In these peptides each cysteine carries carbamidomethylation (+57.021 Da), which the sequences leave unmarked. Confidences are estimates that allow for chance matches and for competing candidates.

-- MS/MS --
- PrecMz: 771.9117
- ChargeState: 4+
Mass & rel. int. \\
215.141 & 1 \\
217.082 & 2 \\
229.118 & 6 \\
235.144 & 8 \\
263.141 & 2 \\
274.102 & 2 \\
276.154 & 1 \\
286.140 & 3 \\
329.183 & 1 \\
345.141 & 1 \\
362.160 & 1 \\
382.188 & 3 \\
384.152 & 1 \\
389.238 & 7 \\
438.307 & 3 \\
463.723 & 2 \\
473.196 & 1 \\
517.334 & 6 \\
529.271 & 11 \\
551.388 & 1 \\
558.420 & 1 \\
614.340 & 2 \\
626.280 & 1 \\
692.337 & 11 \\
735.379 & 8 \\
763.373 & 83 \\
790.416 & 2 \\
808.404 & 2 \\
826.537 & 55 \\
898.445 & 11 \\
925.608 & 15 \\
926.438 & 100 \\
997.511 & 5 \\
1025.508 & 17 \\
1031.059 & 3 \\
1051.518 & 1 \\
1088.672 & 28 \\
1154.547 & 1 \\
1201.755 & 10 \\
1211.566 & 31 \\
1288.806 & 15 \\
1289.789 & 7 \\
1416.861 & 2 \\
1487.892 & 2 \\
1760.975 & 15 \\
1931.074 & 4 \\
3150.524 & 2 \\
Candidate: RLSGDYAYVEGIGTDAQSLYVPVLKLEK [confident]
Modifications: none
Formula: C140H222N34O44
Cleavages seen: 18 of 27
Source protein: Uncharacterized protein (NVIE_002310, A0A060HMM3)
Taxon: Nitrososphaera viennensis
Observed mass: 3083.618 Da
Order taken from the database: R1-D5, G13-D15, P22-L24, E27-K28
Fragment assignments: 926.44 b(8); 763.37 b(7); 826.54 y(7); 1211.57 b(11); 1088.67 y(9); 1025.51 b(9); 1760.98 y(16); 925.61 y(8); 1288.81 y(11); 898.45 a(8); 529.27 b(5); 692.34 b(6); 1201.76 y(10); 735.38 a(7); 235.14 int YV-CO; 389.24 y(3); 517.33 y(4); 229.12 int VE; 997.51 a(9); 1931.07 y(18); 382.19 b(7)^2+; 286.14 int VEG; 438.31 int PVLK; 1487.89 y(13); 274.10 int GTD; 1416.86 y(12); 463.72 b(8)^2+; 263.14 int YV; 217.08 int TD; 276.15 y(2); 345.14 int GTDA; 1154.55 b(10); 329.18 int QSL; 551.39 int PVLKL

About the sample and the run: This sample is of Nitrososphaera viennensis EN76 origin. Sample details: strain: EN76; material: cells; treatment: copper limitation (TETA chelator); time: 13 days; extract: TRIzol protein extract. Digestion: trypsin. Tandem mass spectra were obtained on Q Exactive Plus. The software merged each recognised isotope cluster into one peak at charge 1.